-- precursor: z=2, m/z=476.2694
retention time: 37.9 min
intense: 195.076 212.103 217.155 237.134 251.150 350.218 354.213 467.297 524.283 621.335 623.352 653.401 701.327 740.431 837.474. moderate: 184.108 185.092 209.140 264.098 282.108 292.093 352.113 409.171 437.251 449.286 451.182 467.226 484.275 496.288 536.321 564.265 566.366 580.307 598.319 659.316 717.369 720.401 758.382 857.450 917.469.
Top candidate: NPSSVIHVV
Match probability: 99%
Mods: none
Chemical formula: C42H70N12O13
Calculated monoisotopic mass: 950.5185 Da
Intensity explained: 69%
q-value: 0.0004
Protein match: Histone H4 transcription factor (HINFP, Q9BQA5)
Order taken from the database: none
Assignments: 217.155 [y2], 354.213 [y3], 467.297 [y4], 566.366 [y5], 653.401 [y6], 740.431 [y7], 837.474 [y8], 212.103 [b2], 598.319 [b6], 449.286 [y4-H2O], 195.076 [b2-NH3], 282.108 [b3-NH3], 467.226 [b5-H2O], 580.307 [b6-H2O], 717.369 [b7-H2O], 184.108 [a2], 185.092 [int PS], 209.140 [int HV-CO], 237.134 [int HV], 251.150 [int IH], 350.218 [int VIH], 437.251 [int SVIH], 484.275 [int PSSVI], 621.335 [int PSSVIH]

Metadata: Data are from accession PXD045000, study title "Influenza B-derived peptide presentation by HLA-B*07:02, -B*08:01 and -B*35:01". Organism(s): Homo sapiens. Sample details: strain: C1R.B*35:01; material: B-lymphoblastoid cells; genotype: transfected with HLA-B*35:01; treatment: uninfected; extract: HLA class I peptides immunopurified with W6/32 antibody; fraction: pool 6. The peptides were analyzed without enzymatic digestion. MS/MS acquired on Q Exactive.